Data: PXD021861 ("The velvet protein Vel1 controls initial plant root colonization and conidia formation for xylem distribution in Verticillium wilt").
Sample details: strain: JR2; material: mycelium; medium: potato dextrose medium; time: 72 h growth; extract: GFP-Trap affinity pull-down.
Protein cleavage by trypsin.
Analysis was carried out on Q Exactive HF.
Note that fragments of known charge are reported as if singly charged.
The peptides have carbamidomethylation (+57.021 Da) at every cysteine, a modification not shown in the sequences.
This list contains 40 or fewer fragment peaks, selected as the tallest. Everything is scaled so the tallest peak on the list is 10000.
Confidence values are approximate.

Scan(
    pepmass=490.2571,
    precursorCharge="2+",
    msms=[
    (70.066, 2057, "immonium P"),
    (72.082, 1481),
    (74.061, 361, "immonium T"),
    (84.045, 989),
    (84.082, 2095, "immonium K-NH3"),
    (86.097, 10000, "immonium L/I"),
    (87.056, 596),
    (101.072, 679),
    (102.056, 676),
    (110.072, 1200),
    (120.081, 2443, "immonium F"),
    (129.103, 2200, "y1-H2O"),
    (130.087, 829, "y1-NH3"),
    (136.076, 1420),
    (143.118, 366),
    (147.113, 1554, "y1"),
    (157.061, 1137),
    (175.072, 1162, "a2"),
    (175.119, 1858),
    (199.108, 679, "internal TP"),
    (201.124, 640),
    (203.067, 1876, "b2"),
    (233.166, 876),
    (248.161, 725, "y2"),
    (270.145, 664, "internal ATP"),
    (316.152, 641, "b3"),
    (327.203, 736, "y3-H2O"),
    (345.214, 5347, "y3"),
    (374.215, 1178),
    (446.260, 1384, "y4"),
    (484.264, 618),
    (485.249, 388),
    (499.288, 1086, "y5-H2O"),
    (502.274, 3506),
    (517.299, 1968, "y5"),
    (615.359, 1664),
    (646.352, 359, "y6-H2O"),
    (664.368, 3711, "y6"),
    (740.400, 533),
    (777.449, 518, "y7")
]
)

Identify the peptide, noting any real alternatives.
SDLFATPTK, 0.99

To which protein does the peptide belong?
Peptidase S59 domain-containing protein (VDGE_07456, A0A444RQD1), residues 907 to 915; number of other genes with the same peptide: 1.

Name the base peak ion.
Peak m/z 86.097 -> immonium L/I: the immonium ion of leucine or isoleucine.